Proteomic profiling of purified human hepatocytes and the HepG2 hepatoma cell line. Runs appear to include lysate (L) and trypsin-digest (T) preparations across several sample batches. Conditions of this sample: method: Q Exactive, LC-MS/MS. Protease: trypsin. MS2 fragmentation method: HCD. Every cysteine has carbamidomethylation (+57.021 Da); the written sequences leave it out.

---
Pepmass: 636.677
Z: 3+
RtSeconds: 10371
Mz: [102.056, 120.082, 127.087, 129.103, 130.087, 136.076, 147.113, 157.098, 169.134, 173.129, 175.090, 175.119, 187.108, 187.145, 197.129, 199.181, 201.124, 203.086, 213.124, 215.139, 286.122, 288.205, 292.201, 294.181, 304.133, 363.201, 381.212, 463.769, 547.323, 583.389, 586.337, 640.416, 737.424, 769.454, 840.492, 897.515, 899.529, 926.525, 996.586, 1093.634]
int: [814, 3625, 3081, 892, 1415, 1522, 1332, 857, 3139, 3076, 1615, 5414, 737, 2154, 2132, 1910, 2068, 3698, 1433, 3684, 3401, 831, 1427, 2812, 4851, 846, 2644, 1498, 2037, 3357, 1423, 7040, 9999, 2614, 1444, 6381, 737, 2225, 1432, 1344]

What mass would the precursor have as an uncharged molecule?
Computed: 1907.009 Da. Method: (m/z − 1.00728) × 3.

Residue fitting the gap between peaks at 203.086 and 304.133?
The gap equals 101.047 and corresponds to threonine (T), which has a residue mass of 101.048.

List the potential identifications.
AMTMPPVSPVGAEGPVVLR, confident

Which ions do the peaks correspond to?
- y15++, 737.424
- y6, 640.416
- y9, 897.515
- y1, 175.119
- b3, 304.133
- b2, 203.086
- b3-H2O, 286.122
- y5, 583.389
- internal PV-CO, 169.134
- internal PPV, 294.181
- internal PPVS, 381.212
- y7, 769.454
- internal PV, 197.129
- y11++, 547.323
- a2, 175.090
- y8, 840.492
- y10, 996.586
- y5++, 292.201
- y11, 1093.634
- internal VG-CO, 129.103
- internal VG, 157.098
- y2, 288.205
- imm. E, 102.056
- internal VS, 187.108

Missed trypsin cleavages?
No site was missed.

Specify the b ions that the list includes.
b2 and b3.

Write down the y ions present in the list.
y1, y2, y5, y6, y7, y8, y9, y10, y11 and y15.